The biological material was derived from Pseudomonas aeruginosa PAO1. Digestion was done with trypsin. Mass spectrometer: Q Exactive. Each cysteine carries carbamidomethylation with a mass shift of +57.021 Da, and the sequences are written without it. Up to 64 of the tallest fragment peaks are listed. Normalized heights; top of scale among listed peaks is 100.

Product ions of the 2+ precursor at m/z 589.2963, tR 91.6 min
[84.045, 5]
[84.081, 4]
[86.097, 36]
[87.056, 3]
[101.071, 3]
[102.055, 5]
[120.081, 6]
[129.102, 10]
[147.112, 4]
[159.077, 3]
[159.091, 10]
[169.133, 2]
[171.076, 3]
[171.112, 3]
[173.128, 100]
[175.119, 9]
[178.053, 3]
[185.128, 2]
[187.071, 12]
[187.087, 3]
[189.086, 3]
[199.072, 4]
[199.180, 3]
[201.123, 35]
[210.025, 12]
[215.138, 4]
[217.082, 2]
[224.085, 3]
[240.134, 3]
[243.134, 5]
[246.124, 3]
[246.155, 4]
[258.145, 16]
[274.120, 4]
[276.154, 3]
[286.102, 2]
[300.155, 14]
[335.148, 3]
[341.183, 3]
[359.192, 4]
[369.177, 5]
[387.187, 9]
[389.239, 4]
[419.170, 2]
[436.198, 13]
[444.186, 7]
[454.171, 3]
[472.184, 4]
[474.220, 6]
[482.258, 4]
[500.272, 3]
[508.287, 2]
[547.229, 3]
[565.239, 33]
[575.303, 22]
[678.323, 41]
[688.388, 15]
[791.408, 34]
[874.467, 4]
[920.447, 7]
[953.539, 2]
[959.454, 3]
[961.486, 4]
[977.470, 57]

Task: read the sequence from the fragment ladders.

Precursor m/z = 589.2963, charge = 2+, neutral mass = 1176.578 Da.

y series | from C-terminus | start H2O + H+ (19.018):
y1 175.119: +156.101 = R
y2 335.148: +160.029 = C(+57.02)
y3 436.198: +101.050 = T
y4 565.239: +129.041 = E
y5 678.323: +113.084 = L/I
y6 791.408: +113.085 = L/I
y7 920.447: +129.039 = E
y8 977.470: +57.023 = G
Step from the last y ion to MH+: 200.12 = a gap, perhaps L/I + S, or T + V

b series (read from the N-terminus; start 1.007, a proton):
b2 201.123: +200.116 = a gap, perhaps L/I + S, or T + V
b3 258.145: +57.022 = G
b4 387.187: +129.042 = E
b5 500.272: +113.085 = L/I

Partial sequence: [200.116]GELLETCR. I and L are not distinguished.

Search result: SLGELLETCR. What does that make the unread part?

- SL: calculated 200.116, observed 200.116
The whole peptide comes to 1176.581 Da, against 1176.578 measured.

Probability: 0.99
Marked peaks:
ion	m/z
imm. E-H2O	84.045
imm. L/I	86.097
imm. E	102.055
GE-CO internal	159.077
LG internal	171.112
a2	173.128
y1	175.119
GE internal	187.071
b2	201.123
EL-CO internal	215.138
b3-H2O	240.134
EL internal	243.134
b3	258.145
LGE internal	300.155
y2	335.148
a4	359.192
b4-H2O	369.177
b4	387.187
y3-NH3	419.170
y3	436.198
b5-H2O	482.258
b5	500.272
y4-H2O	547.229
y4	565.239
y5	678.323
y6	791.408
y7	920.447
y8-H2O	959.454
y8	977.470